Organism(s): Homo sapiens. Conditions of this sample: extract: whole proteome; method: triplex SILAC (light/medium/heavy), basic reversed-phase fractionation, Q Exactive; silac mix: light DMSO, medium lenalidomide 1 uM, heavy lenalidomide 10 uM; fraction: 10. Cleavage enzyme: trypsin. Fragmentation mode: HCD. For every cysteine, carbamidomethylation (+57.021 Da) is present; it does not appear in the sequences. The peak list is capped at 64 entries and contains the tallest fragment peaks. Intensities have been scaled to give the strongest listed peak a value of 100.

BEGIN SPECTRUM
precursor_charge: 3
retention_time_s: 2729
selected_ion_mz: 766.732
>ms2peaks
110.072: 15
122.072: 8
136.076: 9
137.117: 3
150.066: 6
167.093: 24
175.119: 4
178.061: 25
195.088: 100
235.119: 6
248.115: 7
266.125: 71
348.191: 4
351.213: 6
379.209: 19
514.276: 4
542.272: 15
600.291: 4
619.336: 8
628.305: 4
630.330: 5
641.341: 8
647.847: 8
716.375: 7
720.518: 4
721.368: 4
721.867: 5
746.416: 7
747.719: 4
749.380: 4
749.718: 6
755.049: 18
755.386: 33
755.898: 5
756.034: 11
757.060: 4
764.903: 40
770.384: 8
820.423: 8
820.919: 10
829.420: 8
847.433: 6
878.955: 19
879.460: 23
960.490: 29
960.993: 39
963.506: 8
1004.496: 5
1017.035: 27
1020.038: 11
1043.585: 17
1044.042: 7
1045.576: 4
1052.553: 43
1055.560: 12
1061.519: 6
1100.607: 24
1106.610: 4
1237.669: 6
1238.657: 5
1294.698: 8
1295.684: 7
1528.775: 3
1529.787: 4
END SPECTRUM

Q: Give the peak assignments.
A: 195.09 (b(2)); 266.13 (b(3)); 1052.55 (y(20)²⁺); 764.90 (y(15)²⁺); 960.99 (y(18)²⁺ M+1); 960.49 (y(18)²⁺); 1017.04 (y(19)²⁺); 167.09 (a(2)); 1100.61 (y(11)); 879.46 (y(17)²⁺ M+1); 878.96 (y(17)²⁺); 379.21 (b(4)); 1043.59 (y(10)); 110.07 (immonium H); 542.27 (b(5)); 820.92 (y(16)-NH3²⁺); 136.08 (immonium Y); 1294.70 (y(13)); 641.34 (b(6)); 829.42 (y(16)²⁺); 770.38 (b(7)); 647.85 (y(13)²⁺); 820.42 (y(16)-H2O²⁺); 619.34 (y(12)²⁺); 746.42 (y(7)); 248.12 (b(3)-H2O); 716.38 (y(14)²⁺); 1044.04 (y(20)-NH3²⁺); 235.12 (int(PH)); 351.21 (a(4)); 1237.67 (y(12)); 1061.52 (b(10)); 755.90 (y(15)-H2O²⁺); 1004.50 (b(9)); 175.12 (y(1)); 514.28 (a(5)); 628.31 (b(12)²⁺); 747.72 (y(21)³⁺); 348.19 (int(ALY))

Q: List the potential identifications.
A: GHALYVEPHGHGPSLSVQGLSR - near certain, 99%